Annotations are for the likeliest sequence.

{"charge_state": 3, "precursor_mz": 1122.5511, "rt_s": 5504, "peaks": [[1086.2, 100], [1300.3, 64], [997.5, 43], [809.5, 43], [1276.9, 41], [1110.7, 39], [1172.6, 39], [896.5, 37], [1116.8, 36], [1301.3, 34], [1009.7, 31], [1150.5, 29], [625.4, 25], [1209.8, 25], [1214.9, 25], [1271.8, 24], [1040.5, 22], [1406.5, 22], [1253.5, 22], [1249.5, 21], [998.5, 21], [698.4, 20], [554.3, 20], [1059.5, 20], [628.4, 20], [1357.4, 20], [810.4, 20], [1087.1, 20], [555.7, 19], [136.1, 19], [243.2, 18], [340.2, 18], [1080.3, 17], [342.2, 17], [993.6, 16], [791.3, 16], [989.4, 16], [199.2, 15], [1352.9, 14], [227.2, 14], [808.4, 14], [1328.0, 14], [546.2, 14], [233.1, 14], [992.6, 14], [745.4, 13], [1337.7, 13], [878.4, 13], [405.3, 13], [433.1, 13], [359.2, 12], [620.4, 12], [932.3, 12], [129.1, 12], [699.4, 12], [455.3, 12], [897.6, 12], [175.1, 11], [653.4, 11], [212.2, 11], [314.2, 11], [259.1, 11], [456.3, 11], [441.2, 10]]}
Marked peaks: y1 +R = 175.1, y3 +LA = 359.2, y5 +HE = 625.4, y7 +PS = 809.5, y7++ = 405.3, y8 +S = 896.5, y9 +T = 997.5, y10 +L = 1110.7, y12 +EL = 1352.9, y18++ = 1009.7, b7 = 745.4, b9 +ED = 989.4, b11 +FI = 1249.5, b24++ = 1328.0, y3-NH3 = 342.2, b6-H2O = 628.4, precursor-H2O+++ = 1116.8, y7 M+1 = 810.4, y8 M+1 = 897.6, y9 M+1 = 998.5
Top candidate: TATEKDVEDFIVTSFDSQELLTSPSHELAR
Confidence in the match: probable, 90%
PTMs: none | Share of listed intensity explained: 33% | From protein: Pericentrin (Pcnt, P48725) | Location: 1937-1966 | Species: Mus musculus | Stretches of unproven order: T1-V7, E8-D9, F10-I11, T13-Q18, E19-L20, H26-E27, L28-A29

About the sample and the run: Taxon: Mus musculus. Sample details: strain: TX1072 female embryonic stem cell line or derived clone; material: embryonic stem cell nuclear extract; extract: anti-FLAG immunoprecipitation, on-bead digest. Proteins were subjected to digestion with trypsin. Peptides were fragmented with HCD and the spectra were recorded on Orbitrap Fusion. MS2 resolution: low (0.5 m/z tolerance).